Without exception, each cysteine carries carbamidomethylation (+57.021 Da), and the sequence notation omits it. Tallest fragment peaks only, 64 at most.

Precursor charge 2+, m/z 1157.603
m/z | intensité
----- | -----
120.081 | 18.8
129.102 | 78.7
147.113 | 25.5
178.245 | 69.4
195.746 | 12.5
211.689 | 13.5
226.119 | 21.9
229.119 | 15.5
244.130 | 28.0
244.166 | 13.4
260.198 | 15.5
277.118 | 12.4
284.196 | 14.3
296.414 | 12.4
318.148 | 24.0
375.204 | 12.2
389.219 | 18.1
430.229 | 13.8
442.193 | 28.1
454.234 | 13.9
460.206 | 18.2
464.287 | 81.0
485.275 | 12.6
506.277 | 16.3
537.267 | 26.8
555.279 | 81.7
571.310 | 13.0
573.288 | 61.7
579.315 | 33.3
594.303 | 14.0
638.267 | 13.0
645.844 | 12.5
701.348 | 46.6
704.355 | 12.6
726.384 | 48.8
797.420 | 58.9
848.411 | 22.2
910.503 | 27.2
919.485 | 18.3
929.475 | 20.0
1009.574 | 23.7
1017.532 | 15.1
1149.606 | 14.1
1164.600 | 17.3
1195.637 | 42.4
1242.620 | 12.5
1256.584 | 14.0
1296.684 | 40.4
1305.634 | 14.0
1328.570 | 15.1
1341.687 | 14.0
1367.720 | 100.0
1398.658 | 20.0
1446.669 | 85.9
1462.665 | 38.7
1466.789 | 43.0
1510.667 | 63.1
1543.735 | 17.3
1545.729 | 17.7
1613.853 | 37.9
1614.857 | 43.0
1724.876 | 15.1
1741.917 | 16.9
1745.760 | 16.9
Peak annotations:
ion	m/z
y13	1367.720
b5-18	555.279
y4	464.287
y1-18	129.102
b5	573.288
y7	797.420
y6	726.384
b6	701.348
y15 isotope	1614.857
y14	1466.789
y11	1195.637
y12	1296.684
y15	1613.853
y5	579.315
b4-18	442.193
internal-DK	244.130
y8	910.503
y1	147.113
y9	1009.574
b7	848.411
b8-18	929.475
imm(F)	120.081
y17-17^2	919.485
b4	460.206
internal-LQF	389.219
y16	1741.917
y2	260.198
internal-EV	229.119
y16-17	1724.876
internal-VIA	284.196
b12	1305.634
internal-DKLQ	485.275
internal-QFV	375.204
Peptide call: ESDKLQFVATGEVIAFDGFLK, probability 99%
Formula: C107H164N24O33
Explained intensity: 63%
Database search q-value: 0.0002
Neutral mass: 2313.191 Da
Residues whose order the peaks leave open: E1-K4, G11-E12, G18-F19

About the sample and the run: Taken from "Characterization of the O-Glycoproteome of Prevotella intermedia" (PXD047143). Organism of origin: Prevotella intermedia ATCC 25611 = DSM 20706. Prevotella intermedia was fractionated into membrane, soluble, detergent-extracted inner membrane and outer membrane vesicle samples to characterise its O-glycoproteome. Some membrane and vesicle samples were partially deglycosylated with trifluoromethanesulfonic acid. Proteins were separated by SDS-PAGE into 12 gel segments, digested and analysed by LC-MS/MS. The sample: strain: ATCC 25611. Digestion: trypsin. Instrument: Orbitrap Fusion Lumos; fragmentation: HCD.